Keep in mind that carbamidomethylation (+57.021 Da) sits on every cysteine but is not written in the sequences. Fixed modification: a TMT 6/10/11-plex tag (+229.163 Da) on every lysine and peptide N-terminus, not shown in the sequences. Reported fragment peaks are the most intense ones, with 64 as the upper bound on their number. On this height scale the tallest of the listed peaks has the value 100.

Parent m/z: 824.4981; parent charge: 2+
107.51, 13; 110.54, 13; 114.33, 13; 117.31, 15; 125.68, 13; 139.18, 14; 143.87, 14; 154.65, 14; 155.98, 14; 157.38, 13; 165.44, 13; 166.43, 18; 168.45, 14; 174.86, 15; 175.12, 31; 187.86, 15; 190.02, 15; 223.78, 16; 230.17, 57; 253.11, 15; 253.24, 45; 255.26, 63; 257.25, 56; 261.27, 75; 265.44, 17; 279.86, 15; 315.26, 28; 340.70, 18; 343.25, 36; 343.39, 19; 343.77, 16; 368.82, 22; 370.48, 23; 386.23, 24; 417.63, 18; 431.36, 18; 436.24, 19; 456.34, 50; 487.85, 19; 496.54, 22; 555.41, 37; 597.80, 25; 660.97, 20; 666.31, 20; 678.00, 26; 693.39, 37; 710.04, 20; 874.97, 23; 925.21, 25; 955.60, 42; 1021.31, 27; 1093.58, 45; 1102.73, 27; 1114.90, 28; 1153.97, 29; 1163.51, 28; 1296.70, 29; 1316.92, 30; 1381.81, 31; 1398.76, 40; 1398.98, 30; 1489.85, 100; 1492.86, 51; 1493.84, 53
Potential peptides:
  LLVALTDLELYR [probable, 90%]
Chemical formula: C74[13C]4H131N16[15N]O21
Mass error: +0.4 ppm
Explained intensity: 21%
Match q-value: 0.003
Protein's organism: Mytilus galloprovincialis
Neutral mass: 1646.982 Da
Fragment matches:
107.51, 13 (?); 110.54, 13 (?); 114.33, 13 (?); 117.31, 15 (?); 125.68, 13 (?); 139.18, 14 (?); 143.87, 14 (?); 154.65, 14 (?); 155.98, 14 (?); 157.38, 13 (?); 165.44, 13 (?); 166.43, 18 (?); 168.45, 14 (?); 174.86, 15 (?); 175.12, 31 (y1); 187.86, 15 (?); 190.02, 15 (?); 223.78, 16 (?); 230.17, 57 (cleaved tag); 253.11, 15 (?); 253.24, 45 (?); 255.26, 63 (?); 257.25, 56 (?); 261.27, 75 (?); 265.44, 17 (?); 279.86, 15 (?); 315.26, 28 (a1); 340.70, 18 (?); 343.25, 36 (b1); 343.39, 19 (?); 343.77, 16 (?); 368.82, 22 (?); 370.48, 23 (?); 386.23, 24 (?); 417.63, 18 (?); 431.36, 18 (?); 436.24, 19 (?); 456.34, 50 (b2); 487.85, 19 (?); 496.54, 22 (?); 555.41, 37 (b3); 597.80, 25 (?); 660.97, 20 (?); 666.31, 20 (?); 678.00, 26 (?); 693.39, 37 (y5); 710.04, 20 (?); 874.97, 23 (?); 925.21, 25 (?); 955.60, 42 (b7); 1021.31, 27 (?); 1093.58, 45 (y9); 1102.73, 27 (?); 1114.90, 28 (?); 1153.97, 29 (?); 1163.51, 28 (?); 1296.70, 29 (?); 1316.92, 30 (?); 1381.81, 31 (?); 1398.76, 40 (?); 1398.98, 30 (?); 1489.85, 100 (?); 1492.86, 51 (?); 1493.84, 53 (?)

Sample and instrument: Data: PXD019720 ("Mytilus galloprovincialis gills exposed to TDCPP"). Taxon: Mytilus galloprovincialis. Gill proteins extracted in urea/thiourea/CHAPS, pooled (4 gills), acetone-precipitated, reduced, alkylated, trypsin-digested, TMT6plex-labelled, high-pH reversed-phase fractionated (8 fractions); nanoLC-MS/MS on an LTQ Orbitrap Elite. The sample: run type: fraction series; material: gills; mixed conditions: control, solvent control (acetone) and TDCPP 10 µg/L at 7 and 28 days; extract: high pH reversed-phase peptide fraction; fraction: fraction 7. Digestion: trypsin. Note that the instrument was LTQ Orbitrap Elite.